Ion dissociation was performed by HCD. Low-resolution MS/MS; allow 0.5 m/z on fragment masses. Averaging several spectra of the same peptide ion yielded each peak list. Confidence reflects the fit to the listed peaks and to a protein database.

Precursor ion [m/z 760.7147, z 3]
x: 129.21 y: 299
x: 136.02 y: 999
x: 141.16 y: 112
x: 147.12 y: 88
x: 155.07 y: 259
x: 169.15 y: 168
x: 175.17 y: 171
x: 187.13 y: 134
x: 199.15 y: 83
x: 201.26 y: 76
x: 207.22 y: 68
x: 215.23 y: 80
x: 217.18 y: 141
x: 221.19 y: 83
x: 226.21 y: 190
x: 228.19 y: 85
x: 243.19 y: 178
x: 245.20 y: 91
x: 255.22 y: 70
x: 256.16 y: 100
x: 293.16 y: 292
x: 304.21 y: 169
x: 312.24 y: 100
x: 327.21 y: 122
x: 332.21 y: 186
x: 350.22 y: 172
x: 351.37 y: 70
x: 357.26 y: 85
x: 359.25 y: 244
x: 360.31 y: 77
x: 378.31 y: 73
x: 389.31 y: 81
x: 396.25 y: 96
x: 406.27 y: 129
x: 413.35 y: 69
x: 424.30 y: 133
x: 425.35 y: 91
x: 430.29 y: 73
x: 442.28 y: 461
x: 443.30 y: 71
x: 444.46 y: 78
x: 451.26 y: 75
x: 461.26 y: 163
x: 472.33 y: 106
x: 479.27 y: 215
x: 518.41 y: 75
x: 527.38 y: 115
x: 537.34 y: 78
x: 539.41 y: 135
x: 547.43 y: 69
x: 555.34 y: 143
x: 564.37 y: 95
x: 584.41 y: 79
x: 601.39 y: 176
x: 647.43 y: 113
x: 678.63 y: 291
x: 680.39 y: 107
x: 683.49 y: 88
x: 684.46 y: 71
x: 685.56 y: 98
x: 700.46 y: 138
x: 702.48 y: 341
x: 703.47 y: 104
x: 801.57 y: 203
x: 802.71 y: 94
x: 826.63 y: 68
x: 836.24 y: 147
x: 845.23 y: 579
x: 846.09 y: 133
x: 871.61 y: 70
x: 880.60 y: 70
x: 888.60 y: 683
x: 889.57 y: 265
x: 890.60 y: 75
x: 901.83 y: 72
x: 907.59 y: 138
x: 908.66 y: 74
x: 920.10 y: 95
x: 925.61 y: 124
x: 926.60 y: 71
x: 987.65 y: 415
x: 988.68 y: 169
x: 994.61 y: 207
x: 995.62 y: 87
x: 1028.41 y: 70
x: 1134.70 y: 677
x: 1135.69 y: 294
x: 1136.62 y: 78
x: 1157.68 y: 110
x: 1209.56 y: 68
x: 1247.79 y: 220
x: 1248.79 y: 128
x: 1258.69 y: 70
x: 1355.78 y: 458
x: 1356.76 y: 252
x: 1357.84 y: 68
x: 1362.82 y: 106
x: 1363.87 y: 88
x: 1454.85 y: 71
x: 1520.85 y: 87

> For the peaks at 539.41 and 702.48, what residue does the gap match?
For a gap of 163.07, the match is tyrosine (Y), with residue mass 163.06.

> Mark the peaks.
175.17 -> y1 +R; 312.24 -> y2 +H; 425.35 -> y3 +L; 539.41 -> y4 +N; 702.48 -> y5 +Y; 801.57 -> y6 +V; 888.60 -> y7 +S; 987.65 -> y8 +V; 1134.70 -> y9 +F; 1247.79 -> y10 +I; 1362.82 -> y11 +D; 1520.85 -> y13 +GT; 845.23 -> y15^2 +PA; 901.83 -> y16^2 +I; 187.13 -> b2 +EG; 350.22 -> b3 +Y; 479.27 -> b4 +E; 647.43 -> b12^2; 169.15 -> b2-H2O; 332.21 -> b3-H2O; 461.26 -> b4-H2O; 451.26 -> a4; 136.02 -> Y immonium; 703.47 -> y5 M+1; 802.71 -> y6 M+1; 889.57 -> y7 M+1; 988.68 -> y8 M+1; 1135.69 -> y9 M+1; 1248.79 -> y10 M+1; 1363.87 -> y11 M+1

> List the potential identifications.
  EGYEIPAGTDIFVSVYNLHR: 0.99